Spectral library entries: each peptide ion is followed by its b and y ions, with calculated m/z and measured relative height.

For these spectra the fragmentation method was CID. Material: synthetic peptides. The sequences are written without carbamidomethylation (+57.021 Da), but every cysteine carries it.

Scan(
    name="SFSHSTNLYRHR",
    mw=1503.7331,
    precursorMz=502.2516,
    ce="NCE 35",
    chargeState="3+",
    msms=[(156.593, 1, "y2++"), (175.119, 5, "y1"), (230.103, 1, "b4++"), (234.643, 1, "y3++"), (235.108, 6, "b2"), (273.619, 1, "b5++"), (312.178, 1, "y2"), (316.175, 1, "y4++"), (322.140, 2, "b3"), (324.143, 1, "b6++"), (372.717, 1, "y5++"), (381.164, 1, "b7++"), (429.738, 1, "y6++"), (437.706, 2, "b8++"), (459.199, 3, "b4"), (468.279, 1, "y3"), (480.262, 9, "y7++"), (519.238, 1, "b9++"), (523.778, 40, "y8++"), (546.231, 1, "b5"), (592.308, 32, "y9++"), (597.289, 2, "b10++"), (631.342, 1, "y4"), (635.824, 100, "y10++"), (647.278, 1, "b6"), (665.818, 10, "b11++"), (709.358, 1, "y11++"), (744.426, 1, "y5"), (761.321, 1, "b7"), (858.469, 1, "y6"), (874.405, 1, "b8"), (959.517, 1, "y7"), (1037.469, 1, "b9"), (1046.549, 1, "y8"), (1193.570, 1, "b10")]
)

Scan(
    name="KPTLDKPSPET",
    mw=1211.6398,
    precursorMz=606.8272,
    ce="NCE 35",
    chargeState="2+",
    msms=[(226.155, 49, "b2"), (249.108, 1, "y2"), (327.203, 2, "b3"), (342.208, 1, "b6++"), (346.161, 41, "y3"), (387.187, 1, "y7++"), (390.734, 2, "b7++"), (433.193, 4, "y4"), (434.250, 1, "b8++"), (440.287, 11, "b4"), (494.253, 1, "y9++"), (530.246, 25, "y5"), (542.780, 100, "y10++"), (547.298, 90, "b10++"), (555.314, 35, "b5"), (658.341, 32, "y6"), (683.409, 27, "b6"), (773.368, 29, "y7"), (780.461, 5, "b7"), (867.493, 33, "b8"), (886.452, 30, "y8"), (964.546, 1, "b9"), (987.499, 56, "y9"), (1084.552, 78, "y10"), (1093.589, 2, "b10")]
)

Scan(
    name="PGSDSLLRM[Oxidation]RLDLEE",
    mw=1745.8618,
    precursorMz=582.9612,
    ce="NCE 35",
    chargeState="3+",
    msms=[(242.114, 2, "b3"), (277.103, 1, "y2"), (357.140, 8, "b4"), (387.703, 1, "y6++"), (390.187, 2, "y3"), (413.725, 1, "b8++"), (444.173, 1, "b5"), (487.242, 1, "b9++"), (505.214, 1, "y4"), (539.271, 2, "y8++"), (557.257, 3, "b6"), (565.293, 4, "b10++"), (595.814, 1, "y9++"), (618.298, 1, "y5"), (652.356, 2, "y10++"), (670.341, 4, "b7"), (679.348, 24, "b12++"), (695.872, 34, "y11++"), (735.890, 10, "b13++"), (753.385, 6, "y12++"), (774.399, 1, "y6"), (796.901, 46, "y13++"), (800.412, 49, "b14++"), (825.412, 100, "y14++"), (826.442, 19, "b8"), (921.435, 1, "y7")]
)

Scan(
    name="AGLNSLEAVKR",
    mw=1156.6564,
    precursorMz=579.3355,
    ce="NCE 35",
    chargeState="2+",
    msms=[(175.119, 26, "y1"), (242.150, 20, "b3"), (303.214, 30, "y2"), (356.193, 15, "b4"), (358.227, 3, "y6++"), (401.743, 6, "y7++"), (402.282, 29, "y3"), (443.225, 15, "b5"), (458.764, 89, "y8++"), (473.319, 74, "y4"), (492.280, 3, "b10++"), (515.306, 82, "y9++"), (543.817, 54, "y10++"), (556.309, 12, "b6"), (602.362, 100, "y5"), (685.352, 11, "b7"), (715.446, 78, "y6"), (756.389, 10, "b8"), (802.478, 97, "y7"), (855.457, 16, "b9"), (916.521, 65, "y8"), (983.552, 16, "b10"), (1029.605, 3, "y9")]
)

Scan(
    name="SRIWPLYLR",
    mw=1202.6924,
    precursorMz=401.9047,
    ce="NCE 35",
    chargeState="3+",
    msms=[(175.119, 21, "y1"), (179.116, 1, "b3++"), (226.137, 7, "y3++"), (244.140, 2, "b2"), (272.156, 15, "b4++"), (282.679, 1, "y4++"), (288.203, 16, "y2"), (320.682, 68, "b5++"), (331.205, 52, "y5++"), (357.224, 7, "b3"), (377.224, 95, "b6++"), (424.245, 3, "y6++"), (451.266, 100, "y3"), (458.756, 14, "b7++"), (515.298, 3, "b8++"), (543.304, 20, "b4"), (558.837, 1, "y8++"), (564.350, 16, "y4"), (640.357, 1, "b5"), (661.403, 9, "y5"), (753.441, 3, "b6"), (916.504, 1, "b7")]
)

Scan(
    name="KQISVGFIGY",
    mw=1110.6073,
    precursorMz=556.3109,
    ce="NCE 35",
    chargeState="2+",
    msms=[(182.081, 20, "y1"), (239.103, 57, "y2"), (257.161, 3, "b2"), (307.187, 1, "b6++"), (352.187, 44, "y3"), (370.245, 34, "b3"), (380.721, 2, "b7++"), (437.263, 7, "b8++"), (457.277, 16, "b4"), (465.774, 14, "b9++"), (499.255, 5, "y4"), (556.277, 1, "y5"), (556.345, 1, "b5"), (613.367, 7, "b6"), (655.345, 12, "y6"), (742.377, 33, "y7"), (760.435, 52, "b7"), (855.461, 8, "y8"), (873.519, 100, "b8"), (930.541, 33, "b9"), (983.520, 1, "y9")]
)

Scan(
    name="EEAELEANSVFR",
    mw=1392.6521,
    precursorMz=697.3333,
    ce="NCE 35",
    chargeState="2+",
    msms=[(259.092, 5, "b2"), (322.187, 32, "y2"), (330.130, 5, "b3"), (347.188, 1, "y6++"), (421.256, 15, "y3"), (459.172, 9, "b4"), (468.251, 4, "y8++"), (508.288, 34, "y4"), (532.772, 4, "y9++"), (568.291, 12, "y10++"), (572.256, 18, "b5"), (622.331, 47, "y5"), (632.812, 1, "y11++"), (693.368, 18, "y6"), (701.299, 1, "b6"), (772.336, 13, "b7"), (822.410, 100, "y7"), (886.379, 7, "b8"), (935.495, 68, "y8"), (973.411, 5, "b9"), (1064.537, 14, "y9"), (1072.479, 11, "b10"), (1135.574, 19, "y10"), (1219.548, 5, "b11"), (1264.617, 1, "y11")]
)